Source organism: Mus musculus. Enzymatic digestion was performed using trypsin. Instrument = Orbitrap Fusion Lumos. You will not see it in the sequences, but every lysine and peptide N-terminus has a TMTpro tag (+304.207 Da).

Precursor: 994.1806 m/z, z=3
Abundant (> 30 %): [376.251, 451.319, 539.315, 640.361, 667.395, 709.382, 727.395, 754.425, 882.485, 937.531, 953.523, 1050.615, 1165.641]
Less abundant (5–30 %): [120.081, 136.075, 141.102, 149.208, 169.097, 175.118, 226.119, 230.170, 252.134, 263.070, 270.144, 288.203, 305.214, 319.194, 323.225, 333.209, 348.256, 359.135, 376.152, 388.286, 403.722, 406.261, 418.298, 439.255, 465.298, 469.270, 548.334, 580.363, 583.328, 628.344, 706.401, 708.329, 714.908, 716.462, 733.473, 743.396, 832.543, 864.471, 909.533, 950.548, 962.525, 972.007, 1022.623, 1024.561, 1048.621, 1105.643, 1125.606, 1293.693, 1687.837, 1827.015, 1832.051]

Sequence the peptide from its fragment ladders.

The precursor sits at m/z 994.1806 with charge 3+, so the neutral mass is 2979.520 Da.

With water plus a proton (19.018) as the starting point, the y ladder from the C-terminus reads:
y1 451.319: +432.301 = K(+304.21)
y2 580.363: +129.044 = E
y3 667.395: +87.032 = S
y4 754.425: +87.030 = S
y5 882.485: +128.060 = Q
y6 953.523: +71.038 = A
y7 1024.561: +71.038 = A
y8 1125.606: +101.045 = T
y10 1293.693: +168.087 = a gap, perhaps A + P
From the last y ion up to MH+: 1686.83 = a stretch of undetermined residues

We read the b series from the N-terminus, starting from a proton (1.007):
b1 376.251: +375.244 = A with the terminal +304.21
b2 539.315: +163.064 = Y
b3 640.361: +101.046 = T
b4 727.395: +87.034 = S
b6 937.531: +210.136 = a gap, perhaps L/I + P
b7 1050.615: +113.084 = L/I
b8 1165.641: +115.026 = D
b? 1687.837: +522.196 = a stretch of undetermined residues

Reading, N- to C-terminus: AYTS<gap 210.136>LD<gap 522.196><gap 168.087>TAAQSSEK (unresolved stretches are given as masses). Any L could be I.

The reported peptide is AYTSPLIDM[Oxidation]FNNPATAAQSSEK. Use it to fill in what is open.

The gap of 210.136 is PL, calculated 210.137.
The gap of 522.196 is M[Oxidation]FNN, calculated 522.190.
The gap of 168.087 is PA, calculated 168.090.
The whole peptide comes to 2979.514 Da, against 2979.520 measured.

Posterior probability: 99%
Peaks accounted for: [(451.319, "y1+"), (580.363, "y2+"), (667.395, "y3+"), (754.425, "y4+"), (882.485, "y5+"), (953.523, "y6+"), (1024.561, "y7+"), (1125.606, "y8+"), (1293.693, "y10+"), (376.251, "b1+"), (539.315, "b2+"), (640.361, "b3+"), (727.395, "b4+"), (937.531, "b6+"), (1050.615, "b7+"), (1165.641, "b8+"), (1687.837, "b12+"), (864.471, "y5-H2O+"), (709.382, "b4-H2O+"), (348.256, "a1+"), (909.533, "a6+"), (1022.623, "a7+"), (141.102, "internal PA-CO"), (169.097, "internal PA"), (252.134, "internal PAT-H2O"), (263.070, "internal DM[Oxidation]"), (270.144, "internal PAT"), (376.152, "internal IDM[Oxidation]"), (439.255, "internal PLID"), (120.081, "F immonium"), (136.075, "Y immonium"), (305.214, "intact tag")]